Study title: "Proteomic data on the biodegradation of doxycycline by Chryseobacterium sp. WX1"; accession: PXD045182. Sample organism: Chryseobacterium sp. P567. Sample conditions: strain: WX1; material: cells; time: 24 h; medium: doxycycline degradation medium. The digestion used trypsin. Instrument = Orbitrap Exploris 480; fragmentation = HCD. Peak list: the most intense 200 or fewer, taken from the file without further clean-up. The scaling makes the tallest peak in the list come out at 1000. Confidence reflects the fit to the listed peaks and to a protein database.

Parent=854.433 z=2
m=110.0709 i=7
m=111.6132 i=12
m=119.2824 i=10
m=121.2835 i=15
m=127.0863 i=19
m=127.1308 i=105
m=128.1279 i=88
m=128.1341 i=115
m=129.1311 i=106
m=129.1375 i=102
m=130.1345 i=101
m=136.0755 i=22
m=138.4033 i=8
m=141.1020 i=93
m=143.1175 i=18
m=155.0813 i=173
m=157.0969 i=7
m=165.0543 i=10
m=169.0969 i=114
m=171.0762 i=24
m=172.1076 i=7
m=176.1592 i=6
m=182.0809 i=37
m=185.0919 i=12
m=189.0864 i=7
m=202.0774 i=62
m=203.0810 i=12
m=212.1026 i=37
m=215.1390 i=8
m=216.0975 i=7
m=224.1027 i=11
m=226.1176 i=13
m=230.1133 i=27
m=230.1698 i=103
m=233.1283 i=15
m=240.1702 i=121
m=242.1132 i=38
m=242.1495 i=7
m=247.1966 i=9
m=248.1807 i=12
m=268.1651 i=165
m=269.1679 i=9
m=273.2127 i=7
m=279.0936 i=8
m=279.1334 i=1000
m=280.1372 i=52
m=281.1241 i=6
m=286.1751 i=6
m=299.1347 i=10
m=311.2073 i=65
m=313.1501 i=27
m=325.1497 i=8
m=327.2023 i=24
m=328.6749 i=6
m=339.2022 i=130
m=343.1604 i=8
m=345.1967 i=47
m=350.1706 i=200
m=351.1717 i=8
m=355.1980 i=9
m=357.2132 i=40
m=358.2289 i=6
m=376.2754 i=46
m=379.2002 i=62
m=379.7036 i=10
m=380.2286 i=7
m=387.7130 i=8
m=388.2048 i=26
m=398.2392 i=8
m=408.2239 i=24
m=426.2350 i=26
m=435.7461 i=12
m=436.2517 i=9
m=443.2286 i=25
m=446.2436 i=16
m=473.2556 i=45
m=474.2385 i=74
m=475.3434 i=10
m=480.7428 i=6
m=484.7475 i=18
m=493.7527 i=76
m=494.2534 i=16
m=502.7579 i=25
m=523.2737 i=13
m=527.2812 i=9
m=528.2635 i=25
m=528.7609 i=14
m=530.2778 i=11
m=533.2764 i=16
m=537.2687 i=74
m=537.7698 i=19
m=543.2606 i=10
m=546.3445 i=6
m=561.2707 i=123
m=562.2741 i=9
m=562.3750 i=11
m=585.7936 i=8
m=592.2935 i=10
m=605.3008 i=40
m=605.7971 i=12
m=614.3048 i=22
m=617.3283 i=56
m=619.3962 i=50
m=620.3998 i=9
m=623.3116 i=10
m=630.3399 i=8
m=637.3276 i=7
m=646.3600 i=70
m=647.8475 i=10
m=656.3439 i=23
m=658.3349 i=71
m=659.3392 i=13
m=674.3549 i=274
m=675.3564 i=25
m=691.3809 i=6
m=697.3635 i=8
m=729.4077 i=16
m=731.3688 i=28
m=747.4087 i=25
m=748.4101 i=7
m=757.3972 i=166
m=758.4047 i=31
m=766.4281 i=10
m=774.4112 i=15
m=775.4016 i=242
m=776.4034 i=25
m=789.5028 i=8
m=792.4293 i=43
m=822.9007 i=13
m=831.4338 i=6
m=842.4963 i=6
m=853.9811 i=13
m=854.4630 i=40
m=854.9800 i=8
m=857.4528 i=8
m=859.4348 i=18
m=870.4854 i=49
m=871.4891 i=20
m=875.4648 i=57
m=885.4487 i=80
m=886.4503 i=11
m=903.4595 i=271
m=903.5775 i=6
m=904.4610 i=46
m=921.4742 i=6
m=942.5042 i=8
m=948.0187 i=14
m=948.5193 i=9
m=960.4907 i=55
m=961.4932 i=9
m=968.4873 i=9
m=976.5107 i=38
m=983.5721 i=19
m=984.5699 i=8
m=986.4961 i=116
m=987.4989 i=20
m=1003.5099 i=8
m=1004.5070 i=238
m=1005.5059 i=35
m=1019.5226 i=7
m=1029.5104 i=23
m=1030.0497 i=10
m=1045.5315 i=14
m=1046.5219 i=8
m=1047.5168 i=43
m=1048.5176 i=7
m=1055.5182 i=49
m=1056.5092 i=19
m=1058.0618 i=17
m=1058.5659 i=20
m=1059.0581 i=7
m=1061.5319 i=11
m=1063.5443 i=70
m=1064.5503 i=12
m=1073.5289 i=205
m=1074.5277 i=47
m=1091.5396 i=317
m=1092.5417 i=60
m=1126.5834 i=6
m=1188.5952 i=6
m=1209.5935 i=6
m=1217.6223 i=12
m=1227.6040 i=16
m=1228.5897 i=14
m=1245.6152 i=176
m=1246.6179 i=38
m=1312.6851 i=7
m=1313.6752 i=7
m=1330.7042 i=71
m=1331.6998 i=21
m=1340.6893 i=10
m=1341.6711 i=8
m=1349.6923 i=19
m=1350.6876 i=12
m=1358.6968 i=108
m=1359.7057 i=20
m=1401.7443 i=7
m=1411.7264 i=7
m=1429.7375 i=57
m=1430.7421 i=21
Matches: {"[TMT6plex]-DESLTQTSPGIAPY": "almost certain, 99%"}
Monoisotopic mass: 1706.8566 Da
Explained intensity: 74%
Backbone bonds with an ion: 13 of 13
Protein match: methylmalonyl-CoA mutase (EU348_13470, A0A411DP90)
Protein positions: 42-55
Observed mass: 1706.851 Da
Termini: one end was not made by the enzyme
Order taken from the database: none
Peak assignments:
| m/z | ion |
|---|---|
| 127.09 | int(PG-CO) |
| 127.13 | reporter |
| 128.13 | reporter |
| 128.13 | reporter |
| 129.13 | reporter |
| 129.14 | reporter |
| 130.13 | reporter |
| 136.08 | imm Y |
| 141.10 | int(AP-CO) |
| 155.08 | int(PG) |
| 157.10 | int(SP-CO) |
| 169.10 | int(AP) |
| 171.08 | int(TS-H2O) |
| 182.08 | y1+ |
| 185.09 | int(SP) |
| 189.09 | int(TS) |
| 212.10 | int(TQ-H2O) |
| 215.14 | int(LT) |
| 224.10 | int(SPG-H2O) |
| 230.11 | int(TQ) |
| 230.17 | cleaved tag |
| 242.11 | int(SPG) |
| 242.15 | int(GIA) |
| 268.17 | int(PGI) |
| 269.17 | int(PGI) isotope |
| 279.13 | y2+ |
| 280.14 | y2+ isotope |
| 339.20 | int(PGIA) |
| 343.16 | int(TSPG) |
| 345.20 | b1+ |
| 350.17 | y3+ |
| 351.17 | y3+ isotope |
| 355.20 | int(SPGI) |
| 436.25 | int(PGIAP) |
| 446.24 | a2+ |
| 474.24 | b2+ |
| 533.28 | a3+ |
| 543.26 | b3-H2O+ |
| 561.27 | b3+ |
| 562.27 | b3+ isotope |
| 617.33 | y6+ |
| 646.36 | a4+ |
| 656.34 | b4-H2O+ |
| 674.35 | b4+ |
| 675.36 | b4+ isotope |
| 747.41 | a5+ |
| 748.41 | a5+ isotope |
| 757.40 | b5-H2O+ |
| 758.40 | b5-H2O+ isotope |
| 775.40 | b5+ |
| 776.40 | b5+ isotope |
| 875.46 | a6+ |
| 885.45 | b6-H2O+ |
| 886.45 | b6-H2O+ isotope |
| 903.46 | b6+ |
| 904.46 | b6+ isotope |
| 976.51 | a7+ |
| 986.50 | b7-H2O+ |
| 987.50 | b7-H2O+ isotope |
| 1004.51 | b7+ |
| 1005.51 | b7+ isotope |
| 1063.54 | a8+ |
| 1064.55 | a8+ isotope |
| 1073.53 | b8-H2O+ |
| 1074.53 | b8-H2O+ isotope |
| 1091.54 | b8+ |
| 1092.54 | b8+ isotope |
| 1188.60 | b9+ |
| 1217.62 | a10+ |
| 1227.60 | b10-H2O+ |
| 1228.59 | b10-NH3+ |
| 1245.62 | b10+ |
| 1246.62 | b10+ isotope |
| 1330.70 | a11+ |
| 1331.70 | a11+ isotope |
| 1340.69 | b11-H2O+ |
| 1341.67 | b11-NH3+ |
| 1358.70 | b11+ |
| 1359.71 | b11+ isotope |
| 1401.74 | a12+ |
| 1411.73 | b12-H2O+ |
| 1429.74 | b12+ |
| 1430.74 | b12+ isotope |